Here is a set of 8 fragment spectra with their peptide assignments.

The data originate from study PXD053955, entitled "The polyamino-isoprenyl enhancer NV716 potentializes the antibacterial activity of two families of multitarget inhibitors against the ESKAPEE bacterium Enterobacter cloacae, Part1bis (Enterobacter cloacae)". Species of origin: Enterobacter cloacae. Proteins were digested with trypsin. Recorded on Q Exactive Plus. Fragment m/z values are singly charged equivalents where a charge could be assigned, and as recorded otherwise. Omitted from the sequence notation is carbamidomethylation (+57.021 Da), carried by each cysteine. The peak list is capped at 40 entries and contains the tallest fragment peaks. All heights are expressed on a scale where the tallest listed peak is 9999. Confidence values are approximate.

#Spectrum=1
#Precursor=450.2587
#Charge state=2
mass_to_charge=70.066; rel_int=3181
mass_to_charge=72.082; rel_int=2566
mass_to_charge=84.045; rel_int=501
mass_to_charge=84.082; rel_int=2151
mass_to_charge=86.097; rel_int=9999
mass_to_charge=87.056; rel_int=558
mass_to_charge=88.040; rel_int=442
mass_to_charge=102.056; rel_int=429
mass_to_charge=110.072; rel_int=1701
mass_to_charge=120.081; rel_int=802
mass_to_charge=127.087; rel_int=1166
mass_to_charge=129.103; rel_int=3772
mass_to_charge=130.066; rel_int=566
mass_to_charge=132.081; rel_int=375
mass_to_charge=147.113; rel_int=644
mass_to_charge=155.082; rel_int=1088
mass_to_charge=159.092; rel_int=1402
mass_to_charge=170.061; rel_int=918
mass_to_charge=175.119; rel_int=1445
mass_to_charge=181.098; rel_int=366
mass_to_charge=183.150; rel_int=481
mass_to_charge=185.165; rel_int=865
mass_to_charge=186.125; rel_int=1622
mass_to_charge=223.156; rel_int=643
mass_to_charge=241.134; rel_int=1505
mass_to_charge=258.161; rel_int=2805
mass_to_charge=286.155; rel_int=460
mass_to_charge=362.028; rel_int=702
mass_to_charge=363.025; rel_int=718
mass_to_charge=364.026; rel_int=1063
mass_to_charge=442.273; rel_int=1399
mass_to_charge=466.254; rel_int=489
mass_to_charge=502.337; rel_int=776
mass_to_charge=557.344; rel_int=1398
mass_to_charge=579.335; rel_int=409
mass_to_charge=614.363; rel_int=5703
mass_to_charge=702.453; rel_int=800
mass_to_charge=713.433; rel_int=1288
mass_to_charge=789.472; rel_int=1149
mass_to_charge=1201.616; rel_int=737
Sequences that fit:
1. WVGPALTR (98%)
Fragment annotation:
* 70.066 = imm. P
* 72.082 = imm. V
* 86.097 = imm. L/I
* 127.087 = internal GP-CO
* 155.082 = internal GP
* 159.092 = imm. W
* 175.119 = y1
* 258.161 = a2
* 286.155 = b2
* 557.344 = y5
* 614.363 = y6
* 713.433 = y7

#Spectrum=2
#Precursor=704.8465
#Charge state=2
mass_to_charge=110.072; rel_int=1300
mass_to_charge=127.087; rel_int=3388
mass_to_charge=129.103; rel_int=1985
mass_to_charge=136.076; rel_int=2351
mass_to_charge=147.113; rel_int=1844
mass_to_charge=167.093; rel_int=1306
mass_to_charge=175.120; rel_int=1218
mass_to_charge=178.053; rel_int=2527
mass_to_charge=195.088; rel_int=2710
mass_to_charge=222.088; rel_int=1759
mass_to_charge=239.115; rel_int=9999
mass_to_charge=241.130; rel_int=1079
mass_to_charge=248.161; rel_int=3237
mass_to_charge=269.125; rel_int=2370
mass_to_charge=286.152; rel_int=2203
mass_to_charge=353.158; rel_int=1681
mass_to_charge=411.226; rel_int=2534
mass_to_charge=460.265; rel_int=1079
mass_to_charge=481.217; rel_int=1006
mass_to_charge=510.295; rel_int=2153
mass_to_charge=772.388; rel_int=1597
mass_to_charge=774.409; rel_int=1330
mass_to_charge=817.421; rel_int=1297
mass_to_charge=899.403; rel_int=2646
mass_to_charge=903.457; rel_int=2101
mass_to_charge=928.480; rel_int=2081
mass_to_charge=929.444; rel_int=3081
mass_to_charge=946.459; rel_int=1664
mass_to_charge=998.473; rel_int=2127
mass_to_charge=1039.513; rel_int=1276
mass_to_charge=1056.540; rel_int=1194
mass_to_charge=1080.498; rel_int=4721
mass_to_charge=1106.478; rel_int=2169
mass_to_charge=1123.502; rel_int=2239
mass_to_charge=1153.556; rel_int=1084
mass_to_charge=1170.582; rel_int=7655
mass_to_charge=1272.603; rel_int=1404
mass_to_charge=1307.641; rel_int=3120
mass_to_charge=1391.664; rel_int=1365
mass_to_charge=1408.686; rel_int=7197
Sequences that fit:
1. THNQGVFDVYTK (99%)
Fragment annotation:
* 110.072 = imm. H
* 129.103 = y1-H2O
* 136.076 = imm. Y
* 147.113 = y1
* 239.115 = b2
* 248.161 = y2
* 353.158 = b3
* 411.226 = y3
* 481.217 = b4
* 510.295 = y4
* 772.388 = y6
* 899.403 = b8
* 928.480 = y8
* 998.473 = b9
* 1039.513 = y9-NH3
* 1056.540 = y9
* 1153.556 = y10-NH3
* 1170.582 = y10
* 1307.641 = y11
* 1408.686 = precursor

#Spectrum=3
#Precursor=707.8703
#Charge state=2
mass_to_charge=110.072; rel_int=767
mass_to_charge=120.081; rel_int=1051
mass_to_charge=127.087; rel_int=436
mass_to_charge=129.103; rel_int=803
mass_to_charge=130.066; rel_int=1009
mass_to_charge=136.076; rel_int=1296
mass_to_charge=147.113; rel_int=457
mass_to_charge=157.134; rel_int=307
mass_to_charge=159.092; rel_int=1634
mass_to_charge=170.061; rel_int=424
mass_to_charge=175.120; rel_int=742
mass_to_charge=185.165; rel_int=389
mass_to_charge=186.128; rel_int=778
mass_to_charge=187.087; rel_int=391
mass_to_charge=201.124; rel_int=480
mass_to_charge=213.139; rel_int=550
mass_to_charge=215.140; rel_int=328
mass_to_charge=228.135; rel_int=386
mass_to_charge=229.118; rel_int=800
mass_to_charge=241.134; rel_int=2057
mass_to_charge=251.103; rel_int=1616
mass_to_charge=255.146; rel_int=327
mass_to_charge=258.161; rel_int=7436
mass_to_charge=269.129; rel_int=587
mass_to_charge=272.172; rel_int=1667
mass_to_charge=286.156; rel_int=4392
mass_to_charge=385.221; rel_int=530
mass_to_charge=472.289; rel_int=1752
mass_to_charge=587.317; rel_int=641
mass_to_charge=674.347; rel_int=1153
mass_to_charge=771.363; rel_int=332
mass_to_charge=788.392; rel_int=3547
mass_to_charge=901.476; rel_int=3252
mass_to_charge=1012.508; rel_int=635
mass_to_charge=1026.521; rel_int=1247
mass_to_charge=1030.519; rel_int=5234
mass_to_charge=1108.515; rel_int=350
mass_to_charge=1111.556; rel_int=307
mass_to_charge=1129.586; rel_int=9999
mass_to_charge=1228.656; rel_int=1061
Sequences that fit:
1. WVVELNSDSIPR (99%)
Fragment annotation:
* 159.092 = imm. W
* 175.120 = y1
* 201.124 = internal SI
* 228.135 = internal LN
* 229.118 = internal VE
* 255.146 = y2-NH3
* 258.161 = a2
* 272.172 = y2
* 286.156 = b2
* 385.221 = b3
* 472.289 = y4
* 587.317 = y5
* 674.347 = y6
* 771.363 = y7-NH3
* 788.392 = y7
* 901.476 = y8
* 1012.508 = y9-H2O
* 1030.519 = y9
* 1129.586 = y10
* 1228.656 = y11

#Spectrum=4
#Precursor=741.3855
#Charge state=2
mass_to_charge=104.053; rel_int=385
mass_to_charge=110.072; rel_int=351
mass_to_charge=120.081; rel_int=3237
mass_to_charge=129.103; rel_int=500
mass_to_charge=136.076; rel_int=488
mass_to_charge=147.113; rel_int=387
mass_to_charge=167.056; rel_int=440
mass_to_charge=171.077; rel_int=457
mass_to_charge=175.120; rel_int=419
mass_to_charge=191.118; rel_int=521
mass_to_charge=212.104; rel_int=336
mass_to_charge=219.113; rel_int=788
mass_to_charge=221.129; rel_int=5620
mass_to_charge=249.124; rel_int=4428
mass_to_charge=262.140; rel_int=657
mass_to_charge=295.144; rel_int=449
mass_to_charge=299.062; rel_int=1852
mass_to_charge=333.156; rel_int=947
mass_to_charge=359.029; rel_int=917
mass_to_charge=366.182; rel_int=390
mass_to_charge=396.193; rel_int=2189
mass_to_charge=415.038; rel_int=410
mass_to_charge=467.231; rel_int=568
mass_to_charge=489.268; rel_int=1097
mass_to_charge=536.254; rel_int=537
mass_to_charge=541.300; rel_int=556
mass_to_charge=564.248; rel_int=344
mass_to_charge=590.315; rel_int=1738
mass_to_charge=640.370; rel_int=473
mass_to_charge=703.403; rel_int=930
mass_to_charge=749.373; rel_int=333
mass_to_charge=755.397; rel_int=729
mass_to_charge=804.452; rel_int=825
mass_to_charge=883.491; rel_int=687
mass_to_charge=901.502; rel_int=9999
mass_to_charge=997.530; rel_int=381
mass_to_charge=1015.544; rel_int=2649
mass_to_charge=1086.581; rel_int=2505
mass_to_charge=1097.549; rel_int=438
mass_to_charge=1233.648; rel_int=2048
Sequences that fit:
1. TFFANPTLTGAVDK (99%)
Fragment annotation:
* 120.081 = imm. F
* 129.103 = y1-H2O
* 147.113 = y1
* 191.118 = internal FA-CO
* 212.104 = internal NP
* 219.113 = internal FA
* 221.129 = a2
* 249.124 = b2
* 262.140 = y2
* 295.144 = internal FF
* 333.156 = internal FAN
* 366.182 = internal FFA
* 396.193 = b3
* 467.231 = b4
* 489.268 = y5
* 541.300 = internal PTLTGA
* 564.248 = b5-NH3
* 590.315 = y6
* 703.403 = y7
* 804.452 = y8
* 883.491 = y9-H2O
* 901.502 = y9
* 997.530 = y10-H2O
* 1015.544 = y10
* 1086.581 = y11
* 1233.648 = y12

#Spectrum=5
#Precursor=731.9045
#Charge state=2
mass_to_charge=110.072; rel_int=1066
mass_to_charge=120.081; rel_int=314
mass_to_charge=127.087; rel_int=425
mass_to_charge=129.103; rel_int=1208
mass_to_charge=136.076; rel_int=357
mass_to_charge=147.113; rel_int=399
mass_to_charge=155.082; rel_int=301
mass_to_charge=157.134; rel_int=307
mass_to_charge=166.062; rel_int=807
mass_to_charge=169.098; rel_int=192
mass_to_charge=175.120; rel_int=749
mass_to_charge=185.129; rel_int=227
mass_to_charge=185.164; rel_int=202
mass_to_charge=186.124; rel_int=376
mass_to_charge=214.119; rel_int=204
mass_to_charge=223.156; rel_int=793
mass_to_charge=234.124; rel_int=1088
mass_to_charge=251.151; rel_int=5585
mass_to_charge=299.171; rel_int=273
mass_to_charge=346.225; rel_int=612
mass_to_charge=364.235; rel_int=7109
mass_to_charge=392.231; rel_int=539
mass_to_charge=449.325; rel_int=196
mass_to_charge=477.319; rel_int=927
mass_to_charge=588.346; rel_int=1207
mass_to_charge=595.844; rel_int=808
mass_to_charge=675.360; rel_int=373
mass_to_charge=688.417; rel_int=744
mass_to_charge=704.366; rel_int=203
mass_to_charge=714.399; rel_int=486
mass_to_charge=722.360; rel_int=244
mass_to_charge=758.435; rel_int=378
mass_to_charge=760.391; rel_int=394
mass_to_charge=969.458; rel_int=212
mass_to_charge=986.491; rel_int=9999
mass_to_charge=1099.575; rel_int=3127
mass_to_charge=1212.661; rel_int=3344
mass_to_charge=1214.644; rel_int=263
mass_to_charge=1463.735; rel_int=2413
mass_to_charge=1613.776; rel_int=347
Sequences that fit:
1. LHLLPEGDAQTLR (99%)
Fragment annotation:
* 110.072 = imm. H
* 175.120 = y1
* 223.156 = a2
* 251.151 = b2
* 346.225 = b3-H2O
* 364.235 = b3
* 449.325 = a4
* 477.319 = b4
* 588.346 = y5
* 675.360 = y12++
* 760.391 = y7
* 969.458 = y9-NH3
* 986.491 = y9
* 1099.575 = y10
* 1212.661 = y11

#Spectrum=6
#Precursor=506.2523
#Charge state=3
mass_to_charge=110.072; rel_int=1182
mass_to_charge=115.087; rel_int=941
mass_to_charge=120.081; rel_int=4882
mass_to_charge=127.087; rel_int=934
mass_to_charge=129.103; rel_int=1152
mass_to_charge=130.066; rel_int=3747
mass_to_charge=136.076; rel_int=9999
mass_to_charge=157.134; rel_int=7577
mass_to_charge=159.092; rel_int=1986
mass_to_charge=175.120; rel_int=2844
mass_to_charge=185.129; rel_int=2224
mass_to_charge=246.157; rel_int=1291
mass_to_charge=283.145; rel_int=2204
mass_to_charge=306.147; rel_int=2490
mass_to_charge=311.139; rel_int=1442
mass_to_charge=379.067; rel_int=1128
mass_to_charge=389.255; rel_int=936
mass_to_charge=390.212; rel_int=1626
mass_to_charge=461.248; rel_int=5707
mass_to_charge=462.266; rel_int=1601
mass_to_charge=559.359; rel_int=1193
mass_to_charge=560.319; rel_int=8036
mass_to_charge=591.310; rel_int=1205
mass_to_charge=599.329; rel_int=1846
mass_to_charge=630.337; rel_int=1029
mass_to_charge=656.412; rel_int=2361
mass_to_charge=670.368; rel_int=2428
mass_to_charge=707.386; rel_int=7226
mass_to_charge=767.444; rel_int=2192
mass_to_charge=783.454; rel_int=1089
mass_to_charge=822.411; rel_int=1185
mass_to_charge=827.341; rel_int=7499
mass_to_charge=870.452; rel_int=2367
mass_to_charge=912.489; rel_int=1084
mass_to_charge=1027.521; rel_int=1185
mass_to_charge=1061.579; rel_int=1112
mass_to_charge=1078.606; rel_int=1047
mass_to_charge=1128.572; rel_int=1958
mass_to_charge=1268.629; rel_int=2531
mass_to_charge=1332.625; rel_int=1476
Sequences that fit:
1. ALGM[+15.9949]TDELAHSSIR (99%)
Fragment annotation:
* 110.072 = imm. H
* 157.134 = a2
* 175.120 = y1
* 185.129 = b2
* 462.266 = y4
* 599.329 = y5
* 670.368 = y6
* 783.454 = y7
* 912.489 = y8
* 1027.521 = y9
* 1128.572 = y10
* 1268.629 = y12-CH4SO
* 1332.625 = y12

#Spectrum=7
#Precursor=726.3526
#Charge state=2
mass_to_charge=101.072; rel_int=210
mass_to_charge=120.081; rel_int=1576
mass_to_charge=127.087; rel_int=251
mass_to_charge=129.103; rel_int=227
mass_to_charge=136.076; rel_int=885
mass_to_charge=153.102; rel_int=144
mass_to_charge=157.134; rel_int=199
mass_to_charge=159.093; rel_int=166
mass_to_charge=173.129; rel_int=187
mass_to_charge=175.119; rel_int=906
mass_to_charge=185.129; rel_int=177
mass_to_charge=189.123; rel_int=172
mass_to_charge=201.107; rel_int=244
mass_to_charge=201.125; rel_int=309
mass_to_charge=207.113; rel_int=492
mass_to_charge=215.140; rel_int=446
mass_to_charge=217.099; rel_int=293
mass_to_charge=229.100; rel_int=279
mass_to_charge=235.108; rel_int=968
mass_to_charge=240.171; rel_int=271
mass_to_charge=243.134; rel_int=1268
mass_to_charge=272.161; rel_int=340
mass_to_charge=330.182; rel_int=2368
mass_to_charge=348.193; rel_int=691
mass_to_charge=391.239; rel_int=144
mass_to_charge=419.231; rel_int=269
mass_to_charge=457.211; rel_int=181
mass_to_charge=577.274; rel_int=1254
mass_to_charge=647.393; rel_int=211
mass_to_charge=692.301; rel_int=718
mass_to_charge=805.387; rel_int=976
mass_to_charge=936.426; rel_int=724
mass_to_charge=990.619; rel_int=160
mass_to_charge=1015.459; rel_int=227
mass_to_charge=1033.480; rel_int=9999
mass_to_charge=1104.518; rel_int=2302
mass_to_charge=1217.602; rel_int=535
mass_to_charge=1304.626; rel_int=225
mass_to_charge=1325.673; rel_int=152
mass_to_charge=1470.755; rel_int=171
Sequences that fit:
1. FSIAPMLDWTDR (99%)
Fragment annotation:
* 120.081 = imm. F
* 157.134 = internal IA-CO
* 159.093 = imm. W
* 173.129 = internal SI-CO
* 175.119 = y1
* 185.129 = internal IA
* 201.107 = internal PM-CO
* 201.125 = internal SI
* 207.113 = a2
* 217.099 = b2-H2O
* 229.100 = internal PM
* 235.108 = b2
* 272.161 = internal SIA
* 330.182 = b3-H2O
* 348.193 = b3
* 419.231 = b4
* 457.211 = internal PMLD
* 577.274 = y4
* 692.301 = y5
* 805.387 = y6
* 936.426 = y7
* 1033.480 = y8
* 1104.518 = y9
* 1217.602 = y10
* 1304.626 = y11

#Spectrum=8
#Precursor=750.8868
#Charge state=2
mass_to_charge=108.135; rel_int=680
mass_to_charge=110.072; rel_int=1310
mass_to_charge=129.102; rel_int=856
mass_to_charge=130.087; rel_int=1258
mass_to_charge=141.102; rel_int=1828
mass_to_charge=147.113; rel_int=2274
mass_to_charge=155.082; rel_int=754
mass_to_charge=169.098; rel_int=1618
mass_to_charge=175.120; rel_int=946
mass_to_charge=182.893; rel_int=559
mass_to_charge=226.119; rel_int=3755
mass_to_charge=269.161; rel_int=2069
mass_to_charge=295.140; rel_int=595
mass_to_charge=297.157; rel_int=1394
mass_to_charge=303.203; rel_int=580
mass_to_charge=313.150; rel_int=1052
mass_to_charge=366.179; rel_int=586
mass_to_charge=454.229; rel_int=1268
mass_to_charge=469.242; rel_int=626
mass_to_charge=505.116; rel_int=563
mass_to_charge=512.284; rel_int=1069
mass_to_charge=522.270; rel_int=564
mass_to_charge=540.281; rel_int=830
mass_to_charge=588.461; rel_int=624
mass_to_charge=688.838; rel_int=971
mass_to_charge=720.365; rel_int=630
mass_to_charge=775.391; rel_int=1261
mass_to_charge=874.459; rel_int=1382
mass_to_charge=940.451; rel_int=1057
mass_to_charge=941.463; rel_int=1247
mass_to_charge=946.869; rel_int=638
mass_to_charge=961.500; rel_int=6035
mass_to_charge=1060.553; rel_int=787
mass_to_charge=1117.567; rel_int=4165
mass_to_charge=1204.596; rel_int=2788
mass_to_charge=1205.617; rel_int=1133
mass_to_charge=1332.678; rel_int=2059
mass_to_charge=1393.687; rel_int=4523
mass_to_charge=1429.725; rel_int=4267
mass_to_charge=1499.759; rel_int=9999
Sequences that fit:
1. APGASGVSVENQTGVK (99%)
Fragment annotation:
* 129.102 = y1-H2O
* 130.087 = y1-NH3
* 141.102 = a2
* 147.113 = y1
* 155.082 = internal PG
* 169.098 = b2
* 226.119 = b3
* 269.161 = a4
* 297.157 = b4
* 303.203 = y3
* 313.150 = internal PGAS
* 366.179 = b5-H2O
* 469.242 = internal PGASGV
* 512.284 = a7
* 522.270 = b7-H2O
* 540.281 = b7
* 775.391 = y7
* 874.459 = y8
* 961.500 = y9
* 1060.553 = y10
* 1117.567 = y11
* 1204.596 = y12
* 1332.678 = y14
* 1429.725 = y15